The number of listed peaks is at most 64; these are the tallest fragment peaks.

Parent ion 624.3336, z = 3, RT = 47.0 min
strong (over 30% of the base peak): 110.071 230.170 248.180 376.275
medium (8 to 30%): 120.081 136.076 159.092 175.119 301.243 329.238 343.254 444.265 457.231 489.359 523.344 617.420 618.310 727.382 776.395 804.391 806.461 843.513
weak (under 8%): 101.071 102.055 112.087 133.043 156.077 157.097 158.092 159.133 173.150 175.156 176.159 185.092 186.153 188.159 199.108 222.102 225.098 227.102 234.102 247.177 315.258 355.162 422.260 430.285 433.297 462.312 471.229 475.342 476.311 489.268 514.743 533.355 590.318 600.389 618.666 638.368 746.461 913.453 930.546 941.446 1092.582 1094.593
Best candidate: (tmt)-VC(cam)EWHSPEQLK(tmt), firm
Chemical formula: C78[13C]8H133N19[15N]2O23S
Calculated monoisotopic mass: 1869.9813 Da
Precursor error: -1.2 ppm
Protein: Acidic amino acid decarboxylase GADL1 (LOC100712040, A0A669BWY5)
Protein positions: 90-100
Residues whose order the peaks leave open: none
Labelled peaks: 101.071 [imm(Q)]; 102.055 [imm(E)]; 110.071 [imm(H)]; 133.043 [imm(C(cam))]; 157.097 [int. SP-CO]; 159.092 [imm(W)]; 185.092 [int. SP]; 199.108 [int. PE-CO]; 225.098 [int. HS]; 227.102 [int. PE]; 230.170 [intact tag]; 301.243 [a1]; 329.238 [b1]; 355.162 [int. PEQ]; 376.275 [y1]; 422.260 [y5²⁺]; 471.229 [b5²⁺]; 489.268 [b2]; 489.359 [y2]; 514.743 [b6²⁺]; 590.318 [a3]; 600.389 [y3-NH3]; 617.420 [y3]; 618.310 [b3]; 746.461 [y4]; 776.395 [a4]; 804.391 [b4]; 843.513 [y5]; 913.453 [a5]; 930.546 [y6]; 941.446 [b5]

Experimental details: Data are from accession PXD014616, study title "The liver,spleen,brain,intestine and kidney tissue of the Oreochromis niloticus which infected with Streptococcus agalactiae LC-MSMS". The sample comes from Oreochromis niloticus niloticus. Sample details: fraction: 10. The protein sample was treated with trypsin for digestion. Acquired on Q Exactive with HCD.